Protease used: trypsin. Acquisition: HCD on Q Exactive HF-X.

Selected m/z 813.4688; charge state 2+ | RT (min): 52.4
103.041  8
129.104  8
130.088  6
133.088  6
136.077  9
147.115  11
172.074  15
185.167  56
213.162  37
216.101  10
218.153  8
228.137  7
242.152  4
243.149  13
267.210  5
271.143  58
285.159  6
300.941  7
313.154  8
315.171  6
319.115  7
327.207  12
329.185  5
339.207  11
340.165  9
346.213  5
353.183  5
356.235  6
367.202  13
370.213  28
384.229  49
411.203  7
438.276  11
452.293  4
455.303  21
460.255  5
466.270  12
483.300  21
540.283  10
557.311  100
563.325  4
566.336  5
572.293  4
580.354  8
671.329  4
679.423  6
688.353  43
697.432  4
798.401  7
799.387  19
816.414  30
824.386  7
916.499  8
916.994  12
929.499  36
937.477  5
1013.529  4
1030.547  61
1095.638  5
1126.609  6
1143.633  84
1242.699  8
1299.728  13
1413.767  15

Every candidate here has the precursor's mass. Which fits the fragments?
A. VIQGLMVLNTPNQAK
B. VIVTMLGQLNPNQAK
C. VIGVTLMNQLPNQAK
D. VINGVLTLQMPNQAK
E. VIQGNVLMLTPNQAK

D, namely VINGVLTLQMPNQAK. Counting the matched b and y ions gives 7 for A, 7 for B, 7 for C, 18 for D and 7 for E.

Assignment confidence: 99%
What each peak is: y1-H2O (129.10); y1-NH3 (130.09); y1 (147.12); int(NG) (172.07); a2 (185.17); b2 (213.16); y2 (218.15); int(IN) (228.14); int(LQ) (242.15); int(NGV) (271.14); int(ING) (285.16); b3 (327.21); y3-NH3 (329.19); int(PNQ) (340.17); y3 (346.21); a4 (356.24); b4-NH3 (367.20); b4 (384.23); int(PNQA) (411.20); a5 (455.30); y4 (460.26); b5-NH3 (466.27); b5 (483.30); y5-NH3 (540.28); y5 (557.31); y6-NH3 (671.33); b7-H2O (679.42); y6 (688.35); b7 (697.43); y7-NH3 (799.39); y7 (816.41); y8 (929.50); y9-NH3 (1013.53); y9 (1030.55); y10-NH3 (1126.61); y10 (1143.63); y11 (1242.70); y12 (1299.73); y13 (1413.77)